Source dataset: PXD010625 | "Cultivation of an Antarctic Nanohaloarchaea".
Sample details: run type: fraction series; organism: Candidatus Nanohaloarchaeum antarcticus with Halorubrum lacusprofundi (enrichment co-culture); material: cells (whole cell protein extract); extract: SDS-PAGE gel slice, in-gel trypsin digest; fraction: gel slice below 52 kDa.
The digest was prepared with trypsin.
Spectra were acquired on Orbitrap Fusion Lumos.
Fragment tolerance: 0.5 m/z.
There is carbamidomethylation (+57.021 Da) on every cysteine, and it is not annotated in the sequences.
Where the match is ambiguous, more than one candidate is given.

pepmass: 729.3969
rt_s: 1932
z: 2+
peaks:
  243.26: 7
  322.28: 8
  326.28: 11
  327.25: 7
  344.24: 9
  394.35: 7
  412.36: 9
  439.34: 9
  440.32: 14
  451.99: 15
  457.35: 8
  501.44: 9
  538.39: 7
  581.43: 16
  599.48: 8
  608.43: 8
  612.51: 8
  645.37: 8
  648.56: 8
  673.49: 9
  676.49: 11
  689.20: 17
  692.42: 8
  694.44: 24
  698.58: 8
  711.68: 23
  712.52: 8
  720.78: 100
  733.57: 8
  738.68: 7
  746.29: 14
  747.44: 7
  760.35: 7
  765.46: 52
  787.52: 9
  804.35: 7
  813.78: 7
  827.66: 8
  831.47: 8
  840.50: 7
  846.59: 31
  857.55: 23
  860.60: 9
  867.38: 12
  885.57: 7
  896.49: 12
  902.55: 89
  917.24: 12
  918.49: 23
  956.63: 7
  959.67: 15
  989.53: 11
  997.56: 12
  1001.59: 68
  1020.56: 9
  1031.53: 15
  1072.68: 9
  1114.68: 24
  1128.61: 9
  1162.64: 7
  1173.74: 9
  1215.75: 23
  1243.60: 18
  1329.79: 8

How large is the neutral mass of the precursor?
Using (m/z − 1.00728) × 2, the mass is 1456.779 Da.

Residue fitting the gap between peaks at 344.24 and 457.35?
The gap is 113.11, which matches leucine or isoleucine (L/I), residue mass 113.08.

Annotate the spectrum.
720.78	prec-H2O++
902.55	y_8
1001.59	y_9
765.46	y_7
694.44	y_6
1114.68	y_10
1215.75	y_11
581.43	y_5
451.99	y_8++
440.32	b_4-NH3
326.28	b_3-H2O
676.49	y_6-H2O or b_6-NH3
344.24	b_3
439.34	b_4-H2O or b_8++
501.44	y_9++
860.60	b_8-NH3
457.35	b_4
608.43	y_11++
599.48	y_11-H2O++
1329.79	y_12
885.57	y_8-NH3
243.26	b_2
538.39	b_5-H2O

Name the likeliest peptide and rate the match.
QNTIVHALFTTGR
How sure: secure, 99%

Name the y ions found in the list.
y5, y6, y7, y8, y9, y10, y11 and y12.